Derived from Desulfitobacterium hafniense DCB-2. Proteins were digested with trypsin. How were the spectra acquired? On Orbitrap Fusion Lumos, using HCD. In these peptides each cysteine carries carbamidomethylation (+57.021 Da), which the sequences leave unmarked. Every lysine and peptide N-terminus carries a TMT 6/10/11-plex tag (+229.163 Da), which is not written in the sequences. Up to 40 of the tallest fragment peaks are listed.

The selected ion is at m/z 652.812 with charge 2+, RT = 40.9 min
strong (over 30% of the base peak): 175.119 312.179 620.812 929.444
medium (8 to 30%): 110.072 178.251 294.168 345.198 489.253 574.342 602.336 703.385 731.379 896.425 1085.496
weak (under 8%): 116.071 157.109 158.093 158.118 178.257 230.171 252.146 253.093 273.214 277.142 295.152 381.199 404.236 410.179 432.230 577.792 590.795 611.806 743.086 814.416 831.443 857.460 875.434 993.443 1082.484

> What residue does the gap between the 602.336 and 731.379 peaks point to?
Gap of 129.043 observed, consistent with residue mass 129.043 for glutamate (E).

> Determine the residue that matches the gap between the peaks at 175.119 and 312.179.
The gap equals 137.060 and corresponds to histidine (H), which has a residue mass of 137.059.

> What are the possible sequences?
DSGIEM[Oxidation]DHR
Estimated probability: 0.99

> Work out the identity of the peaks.
175.12  y1
312.18  y2
345.20  b1
432.23  b2
489.25  b3
602.34  b4
731.38  b5
993.44  b7
157.11  y1-H2O
158.09  y1-NH3
294.17  y2-H2O
295.15  y2-NH3
410.18  y3-NH3
896.43  y8-CH4SO
814.42  b6-CH4SO
929.44  b7-CH4SO
404.24  a2
574.34  a4
703.39  a5
620.81  parent-CH4SO 2+
253.09  int. DH
110.07  imm(H)
230.17  cleaved tag

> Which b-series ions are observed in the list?
b1, b2, b3, b4, b5 and b7.

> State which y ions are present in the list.
y1 and y2.

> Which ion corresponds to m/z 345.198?
The ion observed at m/z 345.198 is b1. It represents the first residue (D), charge 1+.

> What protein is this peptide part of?
FAD-dependent pyridine nucleotide-disulphide oxidoreductase (Dhaf_0860, B8FX37), residues 250 to 258.